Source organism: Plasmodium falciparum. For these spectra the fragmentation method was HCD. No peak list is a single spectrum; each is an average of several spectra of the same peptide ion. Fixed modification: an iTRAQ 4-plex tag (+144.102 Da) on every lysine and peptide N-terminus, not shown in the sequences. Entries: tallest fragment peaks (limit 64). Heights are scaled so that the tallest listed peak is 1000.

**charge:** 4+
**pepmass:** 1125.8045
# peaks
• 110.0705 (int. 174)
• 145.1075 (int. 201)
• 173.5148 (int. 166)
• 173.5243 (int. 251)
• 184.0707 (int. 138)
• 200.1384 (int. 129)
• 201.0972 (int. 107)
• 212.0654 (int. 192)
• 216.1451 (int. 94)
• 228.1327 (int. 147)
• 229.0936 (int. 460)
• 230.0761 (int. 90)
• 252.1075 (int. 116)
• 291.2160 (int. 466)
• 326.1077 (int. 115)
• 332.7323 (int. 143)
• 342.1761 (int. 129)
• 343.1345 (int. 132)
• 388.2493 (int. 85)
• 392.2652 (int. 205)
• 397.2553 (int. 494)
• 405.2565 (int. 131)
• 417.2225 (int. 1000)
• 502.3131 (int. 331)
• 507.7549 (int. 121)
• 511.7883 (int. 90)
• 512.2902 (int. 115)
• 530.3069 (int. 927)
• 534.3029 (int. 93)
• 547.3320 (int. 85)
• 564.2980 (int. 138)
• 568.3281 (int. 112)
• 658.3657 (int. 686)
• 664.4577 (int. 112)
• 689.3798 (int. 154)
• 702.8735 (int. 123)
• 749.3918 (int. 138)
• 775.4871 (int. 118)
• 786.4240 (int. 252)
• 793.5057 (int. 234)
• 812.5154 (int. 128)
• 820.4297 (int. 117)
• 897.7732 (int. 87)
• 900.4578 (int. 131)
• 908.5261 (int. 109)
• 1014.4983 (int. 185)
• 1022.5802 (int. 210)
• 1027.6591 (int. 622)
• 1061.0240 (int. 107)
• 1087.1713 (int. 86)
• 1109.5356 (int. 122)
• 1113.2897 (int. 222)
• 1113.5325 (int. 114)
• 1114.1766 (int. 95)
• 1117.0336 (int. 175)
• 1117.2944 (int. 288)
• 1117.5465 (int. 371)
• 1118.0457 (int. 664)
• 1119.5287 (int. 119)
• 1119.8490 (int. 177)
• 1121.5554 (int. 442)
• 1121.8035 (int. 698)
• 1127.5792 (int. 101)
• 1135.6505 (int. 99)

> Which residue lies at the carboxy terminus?
Lysine, i.e. K.

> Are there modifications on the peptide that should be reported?
No, none.

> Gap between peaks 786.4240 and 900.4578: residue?
The step is 114.0338; asparagine (N) has residue mass 114.0429 and matches it.

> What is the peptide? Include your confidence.
ASNIQQNNLNNNNNINNNINHNNNTYNQINDEKTK 99%

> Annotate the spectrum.
417.2225 b(3)
530.3069 b(4)
1121.8035 p-NH3 4+ M+1
658.3657 b(5)
1118.0457 y(16) 2+
397.2553 y(4) 2+
291.2160 y(1)
229.0936 int NN
1121.5554 p-NH3 4+
502.3131 a(4)
786.4240 b(6)
793.5057 y(4)
1022.5802 y(6)
392.2652 y(2)
145.1075 tag ion
1014.4983 b(8)
110.0705 immonium H
689.3798 y(9) 2+
228.1327 int NI
332.7323 y(3) 2+
343.1345 int NNN
900.4578 b(7)
200.1384 int NI-CO
342.1761 int NNL
1109.5356 y(16)-NH3 2+
775.4871 y(4)-H2O
252.1075 int NH
512.2902 b(4)-H2O
568.3281 y(7) 2+
664.4577 y(3)
908.5261 y(5)
1061.0240 y(15) 2+
201.0972 int NN-CO
1127.5792 b(9)
1135.6505 y(7)
216.1451 b(1)
511.7883 y(6) 2+
230.0761 int ND
1087.1713 y(25) 3+
388.2493 y(4)-H2O 2+

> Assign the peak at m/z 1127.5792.
Ion: b(9). m/z: 1127.5792. Corresponds to the first 9 residues (ASNIQQNNL), charge 1+.